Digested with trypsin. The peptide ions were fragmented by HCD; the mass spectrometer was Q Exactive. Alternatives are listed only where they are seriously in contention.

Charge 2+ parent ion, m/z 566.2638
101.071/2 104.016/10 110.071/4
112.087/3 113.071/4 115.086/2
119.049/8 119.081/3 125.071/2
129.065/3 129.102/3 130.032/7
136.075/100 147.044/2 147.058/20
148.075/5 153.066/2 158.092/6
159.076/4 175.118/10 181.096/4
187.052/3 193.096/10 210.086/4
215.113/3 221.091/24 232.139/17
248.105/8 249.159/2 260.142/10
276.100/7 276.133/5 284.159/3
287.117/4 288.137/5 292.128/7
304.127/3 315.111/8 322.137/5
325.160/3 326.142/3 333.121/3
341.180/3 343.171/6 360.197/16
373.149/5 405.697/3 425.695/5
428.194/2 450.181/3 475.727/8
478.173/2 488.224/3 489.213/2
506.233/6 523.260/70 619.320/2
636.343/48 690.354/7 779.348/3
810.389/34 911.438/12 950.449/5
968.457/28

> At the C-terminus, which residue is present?
Arginine, written R.

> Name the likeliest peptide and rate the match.
YGTC[Propionamide]IYQGR, 90%

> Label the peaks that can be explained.
* 101.071 = Q immonium
* 112.087 = R-NH3 immonium
* 136.075 = Y immonium
* 158.092 = y1-NH3
* 159.076 = internal GT
* 175.118 = y1
* 193.096 = a2
* 215.113 = y2-NH3
* 221.091 = b2
* 232.139 = y2
* 248.105 = internal TC[Propionamide]-CO
* 260.142 = internal C[Propionamide]I-CO
* 276.100 = internal TC[Propionamide]
* 288.137 = internal C[Propionamide]I
* 292.128 = internal YQ
* 304.127 = b3-H2O
* 315.111 = internal GTC[Propionamide]-H2O
* 322.137 = b3
* 333.121 = internal GTC[Propionamide]
* 343.171 = y3-NH3
* 360.197 = y3
* 405.697 = y6 2+
* 475.727 = y8-H2O 2+
* 478.173 = b4-H2O
* 506.233 = y4-NH3
* 523.260 = y4
* 619.320 = y5-NH3
* 636.343 = y5
* 810.389 = y6
* 911.438 = y7
* 950.449 = y8-H2O
* 968.457 = y8

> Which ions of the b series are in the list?
b2 and b3.

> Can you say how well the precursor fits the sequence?
Theory gives m/z 566.2662; the error is then -4.3 ppm.

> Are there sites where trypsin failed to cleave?
It has none.

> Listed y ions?
y1, y2, y3, y4, y5, y6, y7 and y8.